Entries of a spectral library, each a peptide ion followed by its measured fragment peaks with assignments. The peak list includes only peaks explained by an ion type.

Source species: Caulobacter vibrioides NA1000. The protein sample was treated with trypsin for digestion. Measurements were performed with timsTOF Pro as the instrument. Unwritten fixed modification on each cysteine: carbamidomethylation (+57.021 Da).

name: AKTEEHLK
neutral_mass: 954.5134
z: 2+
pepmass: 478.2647
msms:
  397.253: 71  # y3
  405.211: 99  # b7++
  434.229: 265  # y7-NH3++
  469.253: 172  # prec-H2O++
  655.346: 66  # y5
  738.376: 77  # y6-H2O
  756.386: 999  # y6
  809.414: 159  # b7
  955.516: 931  # prec
Probability: 95%

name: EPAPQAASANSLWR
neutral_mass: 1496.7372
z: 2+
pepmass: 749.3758
msms:
  297.155: 92  # internal-APQ
  361.200: 142  # y2
  505.240: 719  # b5-H2O
  576.273: 999  # b6-H2O
  592.292: 146  # y11-NH3++
  594.293: 155  # b6
  627.813: 102  # y12-NH3++
  636.324: 406  # y12++
  647.314: 169  # b7-H2O
  675.349: 98  # y5
  746.384: 152  # y6
  833.417: 614  # y7
  904.454: 337  # y8
  975.500: 380  # y9
  1086.530: 94  # y10-NH3
  1200.608: 154  # y11
  1497.736: 862  # prec
Probability: 99%

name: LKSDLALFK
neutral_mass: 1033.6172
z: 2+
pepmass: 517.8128
msms:
  316.149: 186  # internal-SDL
  407.260: 99  # y3
  591.388: 93  # y5
  610.356: 48  # b6-H2O
  628.361: 53  # b6
  706.411: 35  # y6
  775.431: 65  # y7-H2O
  793.444: 999  # y7
  921.536: 336  # y8
Probability: 99%

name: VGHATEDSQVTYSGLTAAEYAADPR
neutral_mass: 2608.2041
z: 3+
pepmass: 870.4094
msms:
  272.173: 599  # y2
  346.654: 255  # b7-H2O++
  352.150: 312  # internal-TYS
  390.171: 199  # b8-H2O++
  399.175: 245  # b8++
  529.275: 479  # y5
  532.755: 304  # y10++
  554.256: 874  # b11-H2O++
  635.787: 334  # b12-H2O++
  692.336: 719  # y6
  707.809: 199  # b14-H2O++
  773.358: 182  # b15++
  821.375: 815  # y7
  874.398: 182  # y8-H2O
  892.414: 611  # y8
  925.399: 344  # b9
  963.456: 844  # y9
  1024.465: 999  # b10
  1064.498: 459  # y10
  1125.510: 238  # b11
  1234.605: 361  # y12
  1699.792: 552  # b17-H2O
Probability: 99%